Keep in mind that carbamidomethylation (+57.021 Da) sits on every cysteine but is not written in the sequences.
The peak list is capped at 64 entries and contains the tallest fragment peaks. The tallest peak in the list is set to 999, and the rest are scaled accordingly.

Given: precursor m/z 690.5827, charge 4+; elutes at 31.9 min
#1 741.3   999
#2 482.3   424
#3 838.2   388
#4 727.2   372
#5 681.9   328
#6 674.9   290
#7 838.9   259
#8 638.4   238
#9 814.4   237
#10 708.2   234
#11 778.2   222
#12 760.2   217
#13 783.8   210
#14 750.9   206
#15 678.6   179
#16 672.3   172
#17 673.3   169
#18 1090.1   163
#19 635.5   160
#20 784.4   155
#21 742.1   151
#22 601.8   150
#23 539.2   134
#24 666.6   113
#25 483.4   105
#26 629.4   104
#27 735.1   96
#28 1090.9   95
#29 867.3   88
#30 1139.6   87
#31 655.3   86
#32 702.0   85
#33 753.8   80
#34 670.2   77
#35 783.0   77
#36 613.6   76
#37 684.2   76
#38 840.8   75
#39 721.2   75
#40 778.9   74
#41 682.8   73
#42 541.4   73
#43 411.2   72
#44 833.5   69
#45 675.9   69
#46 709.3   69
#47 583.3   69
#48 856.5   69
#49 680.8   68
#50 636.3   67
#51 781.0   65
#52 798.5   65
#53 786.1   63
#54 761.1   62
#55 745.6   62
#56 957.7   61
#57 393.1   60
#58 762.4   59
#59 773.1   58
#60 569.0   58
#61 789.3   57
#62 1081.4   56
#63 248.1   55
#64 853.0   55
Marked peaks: 482.3 y4, 638.4 y6 +GV, 856.5 y8 +FA, 957.7 y9 +T, 789.3 y14²⁺, 741.3 y20³⁺, 838.2 y22³⁺ +YQ, 248.1 b2 +CS, 411.2 b3 +Y, 539.2 b4 +Q, 601.8 b15³⁺, 635.5 b16³⁺ +T, 708.2 b18³⁺ +FA, 1090.1 b19²⁺ +G, 727.2 b19³⁺, 1139.6 b20²⁺ +V, 760.2 b20³⁺, 393.1 b3-H2O, 783.8 b13²⁺ or y21³⁺, 867.3 b7-NH3 or y23³⁺, 483.4 y4+i
Peptide call: CSYQPTM[Oxidation]EGIHM[Oxidation]VHVTFAGVPIPR
Confidence: 0.99
Modifications: oxidation on M7 and oxidation on M12
Chemical formula: C121H187N33O35S3
Calculated monoisotopic mass: 2758.3029 Da
Mass error: -0.5 ppm
Measured neutral mass: 2758.302 Da
Order taken from the database: C1-S2, P5-I10, H11-V15, F17-A18, P21-R24

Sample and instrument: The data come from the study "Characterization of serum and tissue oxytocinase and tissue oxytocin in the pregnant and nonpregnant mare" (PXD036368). Organism: Equus caballus. Digest: trypsin. The instrument used was Orbitrap Fusion. Fragment tolerance: 0.5 m/z.